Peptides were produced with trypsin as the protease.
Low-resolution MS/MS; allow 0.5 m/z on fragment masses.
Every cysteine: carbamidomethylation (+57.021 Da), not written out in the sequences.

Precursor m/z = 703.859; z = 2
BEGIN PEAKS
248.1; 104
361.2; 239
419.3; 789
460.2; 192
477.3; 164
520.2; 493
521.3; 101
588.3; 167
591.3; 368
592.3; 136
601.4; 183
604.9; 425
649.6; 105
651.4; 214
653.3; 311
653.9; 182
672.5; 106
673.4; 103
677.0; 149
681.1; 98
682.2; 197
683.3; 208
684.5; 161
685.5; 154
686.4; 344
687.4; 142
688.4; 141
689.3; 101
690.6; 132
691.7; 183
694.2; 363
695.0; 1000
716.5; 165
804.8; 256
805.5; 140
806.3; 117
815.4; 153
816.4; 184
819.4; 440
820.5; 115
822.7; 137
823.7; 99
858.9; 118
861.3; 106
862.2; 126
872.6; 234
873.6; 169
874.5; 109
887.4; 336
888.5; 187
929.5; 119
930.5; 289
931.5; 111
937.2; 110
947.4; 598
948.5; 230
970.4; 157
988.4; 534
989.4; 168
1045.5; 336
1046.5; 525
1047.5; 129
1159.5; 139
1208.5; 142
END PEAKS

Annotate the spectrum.
248.1 is b2 | 361.2 is b3 | 419.3 is y3 | 460.2 is b4 | 520.2 is y4 | 521.3 is y4 isotope | 588.3 is b5 | 591.3 is y5 | 592.3 is y5 isotope | 683.3 is b6-H2O | 695.0 is parent-H2O 2+ | 816.4 is b7 | 819.4 is y7 | 820.5 is y7 isotope | 887.4 is b8 | 888.5 is b8 isotope | 930.5 is y8-NH3 | 931.5 is y8-NH3 isotope | 947.4 is y8 | 948.5 is y8 isotope | 970.4 is b9-H2O | 988.4 is b9 | 989.4 is b9 isotope | 1046.5 is y9 | 1047.5 is y9 isotope | 1159.5 is y10

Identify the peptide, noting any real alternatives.
SCIVQIDATPFR
Match confidence: almost certain, 99%

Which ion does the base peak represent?
m/z 695.0 corresponds to parent-H2O 2+, i.e. the whole peptide after loss of water.

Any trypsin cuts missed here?
None.

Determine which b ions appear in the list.
b2, b3, b4, b5, b7, b8 and b9.